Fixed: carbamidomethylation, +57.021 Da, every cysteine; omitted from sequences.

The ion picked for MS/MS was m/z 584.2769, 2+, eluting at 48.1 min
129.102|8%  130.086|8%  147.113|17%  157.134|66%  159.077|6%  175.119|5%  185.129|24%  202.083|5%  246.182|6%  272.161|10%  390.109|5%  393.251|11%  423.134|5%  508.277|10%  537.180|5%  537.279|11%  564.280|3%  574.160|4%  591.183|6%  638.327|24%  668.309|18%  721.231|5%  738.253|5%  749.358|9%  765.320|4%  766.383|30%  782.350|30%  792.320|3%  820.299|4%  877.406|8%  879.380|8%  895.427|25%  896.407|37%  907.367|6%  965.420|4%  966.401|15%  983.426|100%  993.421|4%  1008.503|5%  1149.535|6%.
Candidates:
1. ALSNNCDFVK, probability 99%
Formula: C49H78N14O17S | Monoisotopic mass: 1166.5390 Da | Error: +0.2 ppm | Cleavages seen: 8 of 9 | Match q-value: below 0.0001 | Neutral mass: 1166.539 Da | Order taken from the database: A1-L2
Ions assigned:
129.102|8%[y1-H2O+]  130.086|8%[y1-NH3+]  147.113|17%[y1+]  157.134|66%[a2+]  159.077|6%[none]  175.119|5%[none]  185.129|24%[b2+]  202.083|5%[internal-SN]  246.182|6%[y2+]  272.161|10%[b3+]  390.109|5%[internal-NCD]  393.251|11%[y3+]  423.134|5%[internal-CDF]  508.277|10%[y4+]  537.180|5%[internal-NCDF]  537.279|11%[none]  564.280|3%[none]  574.160|4%[none]  591.183|6%[none]  638.327|24%[none]  668.309|18%[y5+]  721.231|5%[none]  738.253|5%[none]  749.358|9%[none]  765.320|4%[y6-NH3+]  766.383|30%[none]  782.350|30%[y6+]  792.320|3%[none]  820.299|4%[none]  877.406|8%[none]  879.380|8%[none]  895.427|25%[none]  896.407|37%[none]  907.367|6%[none]  965.420|4%[y8-H2O+]  966.401|15%[y8-NH3+]  983.426|100%[y8+]  993.421|4%[none]  1008.503|5%[none]  1149.535|6%[none].
Likely also present: TGLEQTSQFR/2 at m/z 583.79, with b2+ 159.077, y1+ 175.119, y4+ 537.279, y5+ 638.327, y6+ 766.383, y7+ 895.427

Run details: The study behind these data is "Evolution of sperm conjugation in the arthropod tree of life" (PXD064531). Recorded for this sample: organism: Cuerna striata; material: spermatostyles (pooled from several males); extract: SDS-PAGE gel slice, in-gel tryptic digest; fraction: gel slice 2. Peptides were generated by digestion with trypsin. The mass spectrometer used for acquisition was Orbitrap Fusion Lumos.